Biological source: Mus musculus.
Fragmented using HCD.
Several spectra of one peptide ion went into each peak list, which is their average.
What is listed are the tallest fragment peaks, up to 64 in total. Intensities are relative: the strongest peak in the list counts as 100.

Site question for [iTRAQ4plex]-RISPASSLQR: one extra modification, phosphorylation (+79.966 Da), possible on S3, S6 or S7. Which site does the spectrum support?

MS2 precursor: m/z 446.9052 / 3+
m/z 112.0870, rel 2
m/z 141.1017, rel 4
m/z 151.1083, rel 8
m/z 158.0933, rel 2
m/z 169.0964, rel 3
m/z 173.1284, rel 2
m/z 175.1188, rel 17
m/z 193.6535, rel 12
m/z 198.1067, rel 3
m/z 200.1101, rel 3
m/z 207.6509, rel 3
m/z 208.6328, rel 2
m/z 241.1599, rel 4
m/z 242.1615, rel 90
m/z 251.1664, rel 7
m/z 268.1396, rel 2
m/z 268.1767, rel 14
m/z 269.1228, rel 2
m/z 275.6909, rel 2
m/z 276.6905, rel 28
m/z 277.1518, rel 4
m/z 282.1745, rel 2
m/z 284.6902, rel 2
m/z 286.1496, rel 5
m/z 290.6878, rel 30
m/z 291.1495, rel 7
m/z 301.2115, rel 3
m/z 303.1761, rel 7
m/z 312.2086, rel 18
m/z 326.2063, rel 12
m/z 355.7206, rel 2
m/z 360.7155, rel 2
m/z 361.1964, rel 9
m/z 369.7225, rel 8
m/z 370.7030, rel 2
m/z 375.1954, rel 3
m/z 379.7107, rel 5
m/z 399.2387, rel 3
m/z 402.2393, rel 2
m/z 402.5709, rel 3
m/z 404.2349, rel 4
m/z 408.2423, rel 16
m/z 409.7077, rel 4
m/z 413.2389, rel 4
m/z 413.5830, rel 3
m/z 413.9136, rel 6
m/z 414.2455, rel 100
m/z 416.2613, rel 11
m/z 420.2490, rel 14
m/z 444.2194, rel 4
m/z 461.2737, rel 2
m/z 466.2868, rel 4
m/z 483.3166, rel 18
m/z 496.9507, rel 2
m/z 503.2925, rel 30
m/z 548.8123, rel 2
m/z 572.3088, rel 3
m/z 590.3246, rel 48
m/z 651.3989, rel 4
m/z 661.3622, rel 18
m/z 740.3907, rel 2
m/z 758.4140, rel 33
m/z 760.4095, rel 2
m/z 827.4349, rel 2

The site of modification is S3; the peptide is [iTRAQ4plex]-RIS[Phospho]PASSLQR. When tested against y5 at 590.3246, y6 at 661.3622 and y7 at 758.4140, the placement at S3 holds and the placement at S6 does not. y4 at 503.2925, y5 at 590.3246 and y7 at 758.4140 will fit S3 but will not fit S7.

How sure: very strong
Peak identities: parent-H3PO4^3 (414.2455), b3-H3PO4^2 (242.1615), y5 (590.3246), y7 (758.4140), b4-H3PO4^2 (290.6878), y4 (503.2925), b3-H3PO4 (483.3166), y6 (661.3622), y1 (175.1188), b5-H3PO4^2 (326.2063), y3 (416.2613), b6-H3PO4^2 (369.7225), b1^2 (151.1083), b3^2 (291.1495), y2 (303.1761), y7^2 (379.7107), y2-NH3 (286.1496), PA-CO internal (141.1017), b7-H3PO4^2 (413.2389), b6-H2O^2 (409.7077), b5-H3PO4 (651.3989), b2^2 (207.6509), y5-H2O (572.3088), b1 (301.2115), y3-NH3 (399.2387), PA internal (169.0964), b5^2 (375.1954), y1-NH3 (158.0933), y8-H3PO4 (827.4349), R-NH3 immonium (112.0870), y3^2 (208.6328), y7-H2O^2 (370.7030)